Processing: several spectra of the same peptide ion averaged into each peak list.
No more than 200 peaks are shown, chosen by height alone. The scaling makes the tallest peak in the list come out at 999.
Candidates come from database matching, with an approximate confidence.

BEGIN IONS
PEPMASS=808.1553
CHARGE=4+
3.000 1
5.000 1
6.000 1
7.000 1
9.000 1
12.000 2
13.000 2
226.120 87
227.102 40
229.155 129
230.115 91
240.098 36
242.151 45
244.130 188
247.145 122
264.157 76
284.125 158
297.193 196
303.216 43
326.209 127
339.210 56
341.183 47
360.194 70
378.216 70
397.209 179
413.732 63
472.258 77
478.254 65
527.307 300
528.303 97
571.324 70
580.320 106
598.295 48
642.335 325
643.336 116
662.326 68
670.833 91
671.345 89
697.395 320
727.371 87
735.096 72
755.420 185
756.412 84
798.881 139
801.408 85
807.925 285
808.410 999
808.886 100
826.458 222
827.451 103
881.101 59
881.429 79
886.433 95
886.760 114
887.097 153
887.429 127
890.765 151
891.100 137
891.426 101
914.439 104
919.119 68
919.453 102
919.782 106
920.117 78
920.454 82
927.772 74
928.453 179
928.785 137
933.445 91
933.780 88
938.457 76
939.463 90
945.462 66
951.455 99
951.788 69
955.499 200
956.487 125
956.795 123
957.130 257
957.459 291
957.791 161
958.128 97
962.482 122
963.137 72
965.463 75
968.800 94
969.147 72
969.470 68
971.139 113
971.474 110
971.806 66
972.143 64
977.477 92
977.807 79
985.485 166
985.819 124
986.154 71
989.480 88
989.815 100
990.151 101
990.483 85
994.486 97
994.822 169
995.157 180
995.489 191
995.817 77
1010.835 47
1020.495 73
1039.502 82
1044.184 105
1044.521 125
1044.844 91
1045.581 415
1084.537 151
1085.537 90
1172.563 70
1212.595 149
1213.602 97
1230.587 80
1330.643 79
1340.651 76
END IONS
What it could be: {"RCLNPGGIFVAQNGVCFLQQEEAIDSHRK": "90%"}
PTMs: none; Share of listed intensity explained: 25%; Bonds covered: 11 of 28; Source protein: Polyamine aminopropyltransferase (speE, P09158); Organism: Escherichia coli
Fragment matches: 244.130 [b4(2+)] | 264.157 [y4(2+)] | 303.216 [y2] | 378.216 [y6(2+)] | 397.209 [b8-18(2+)] | 413.732 [y7(2+)] | 472.258 [int(PGGIF)] | 478.254 [y8(2+)] | 527.307 [y4] | 528.303 [y4 M+1] | 571.324 [int(PGGIFV)] | 598.295 [y10-17(2+)] | 642.335 [y5] | 643.336 [y5 M+1] | 662.326 [y11-17(2+)] | 670.833 [y11(2+)] | 671.345 [y11(2+) M+1] | 727.371 [y12(2+)] | 755.420 [y6] | 756.412 [y6 M+1] | 826.458 [y7] | 827.451 [y7 M+1] | 955.499 [y8] | 956.487 [y8 M+1] | 1084.537 [y9] | 1085.537 [y9 M+1] | 1212.595 [y10] | 1213.602 [y10 M+1] | 1340.651 [y11]

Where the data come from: The sample under study is from Escherichia coli. MS/MS fragmentation: HCD.